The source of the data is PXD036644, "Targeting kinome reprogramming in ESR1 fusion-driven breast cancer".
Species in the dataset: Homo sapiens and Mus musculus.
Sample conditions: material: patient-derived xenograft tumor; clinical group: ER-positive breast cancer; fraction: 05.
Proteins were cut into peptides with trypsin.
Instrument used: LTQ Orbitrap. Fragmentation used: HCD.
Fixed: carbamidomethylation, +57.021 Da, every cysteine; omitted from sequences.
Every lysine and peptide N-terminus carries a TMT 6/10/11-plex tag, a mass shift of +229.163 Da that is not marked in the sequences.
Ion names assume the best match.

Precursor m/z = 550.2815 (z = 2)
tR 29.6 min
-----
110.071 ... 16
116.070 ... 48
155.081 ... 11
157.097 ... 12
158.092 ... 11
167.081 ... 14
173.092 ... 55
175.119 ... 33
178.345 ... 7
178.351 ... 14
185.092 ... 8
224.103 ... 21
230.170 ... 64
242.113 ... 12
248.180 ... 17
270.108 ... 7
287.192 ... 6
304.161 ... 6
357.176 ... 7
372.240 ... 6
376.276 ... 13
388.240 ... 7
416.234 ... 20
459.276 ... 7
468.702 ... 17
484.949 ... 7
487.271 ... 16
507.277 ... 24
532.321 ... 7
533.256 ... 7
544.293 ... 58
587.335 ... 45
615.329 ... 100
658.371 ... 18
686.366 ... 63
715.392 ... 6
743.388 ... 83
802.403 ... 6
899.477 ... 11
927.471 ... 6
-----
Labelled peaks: 116.070 is y1; 155.081 is y2-H2O; 157.097 is internal-PS-CO; 167.081 is internal-PS-H2O; 173.092 is y2; 185.092 is internal-PS; 230.170 is whole tag; 242.113 is y3-H2O; 287.192 is b1; 357.176 is y4; 388.240 is a2; 416.234 is b2; 459.276 is a3; 487.271 is b3; 544.293 is b4; 587.335 is a5; 615.329 is b5; 658.371 is a6; 686.366 is b6; 715.392 is a7; 743.388 is b7; 899.477 is a9; 927.471 is b9
Possible peptides:
1. GEAGAAGPSGP (firm, 99%)
Molecular formula: C43[13C]4H75N12[15N]O17
Monoisotopic mass: 1098.5508 Da
Precursor mass error: -2.2 ppm
Share of listed intensity explained: 76%
Protein: Collagen alpha-2(I) chain (Col1a2, Q01149)
Residues: 700-710
Observed mass: 1098.548 Da
Specificity: one end was not made by the enzyme
Order not fixed by the main ion series: P8-S9